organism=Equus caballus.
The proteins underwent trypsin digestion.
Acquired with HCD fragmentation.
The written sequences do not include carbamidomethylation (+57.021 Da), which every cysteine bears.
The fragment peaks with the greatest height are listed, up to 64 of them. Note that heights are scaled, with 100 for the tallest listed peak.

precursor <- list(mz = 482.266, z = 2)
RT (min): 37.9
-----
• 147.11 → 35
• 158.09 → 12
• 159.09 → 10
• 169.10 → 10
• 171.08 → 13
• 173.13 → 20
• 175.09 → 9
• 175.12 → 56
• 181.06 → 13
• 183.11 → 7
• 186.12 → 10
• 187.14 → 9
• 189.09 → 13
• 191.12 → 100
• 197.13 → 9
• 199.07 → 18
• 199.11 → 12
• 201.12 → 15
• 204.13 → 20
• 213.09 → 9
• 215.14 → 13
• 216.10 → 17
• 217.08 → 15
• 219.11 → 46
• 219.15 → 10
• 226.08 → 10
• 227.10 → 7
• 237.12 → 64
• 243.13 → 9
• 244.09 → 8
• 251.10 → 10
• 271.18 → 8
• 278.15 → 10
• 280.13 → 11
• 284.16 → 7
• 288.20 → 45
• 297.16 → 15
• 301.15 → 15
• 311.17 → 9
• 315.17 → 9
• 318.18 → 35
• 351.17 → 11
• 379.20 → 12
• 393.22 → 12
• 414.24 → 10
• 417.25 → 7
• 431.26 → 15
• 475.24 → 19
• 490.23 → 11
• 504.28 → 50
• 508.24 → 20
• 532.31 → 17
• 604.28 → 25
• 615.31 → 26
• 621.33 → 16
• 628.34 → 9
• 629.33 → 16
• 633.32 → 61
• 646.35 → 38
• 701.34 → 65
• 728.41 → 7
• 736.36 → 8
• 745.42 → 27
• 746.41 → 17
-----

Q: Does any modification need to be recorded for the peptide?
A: None.

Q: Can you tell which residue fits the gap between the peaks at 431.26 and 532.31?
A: Spacing 101.05 -> threonine (T), residue mass 101.05.

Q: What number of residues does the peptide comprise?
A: The peptide is 9 residues long.

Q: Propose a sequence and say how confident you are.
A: AFVNTLNGK
Confidence in the match: firm
Next best: nothing close

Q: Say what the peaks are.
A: 147.11 [y1] | 186.12 [y2-H2O] | 191.12 [a2] | 204.13 [y2] | 219.11 [b2] | 301.15 [y3-NH3] | 315.17 [y6-NH3²⁺] | 318.18 [b3] | 414.24 [y4-NH3] | 431.26 [y4] | 532.31 [y5] | 628.34 [b6-H2O] | 629.33 [b6-NH3] | 646.35 [b6] | 745.42 [y7]

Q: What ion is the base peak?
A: m/z 191.12: a2, the first 2 residues (AF), charge 1+, minus CO.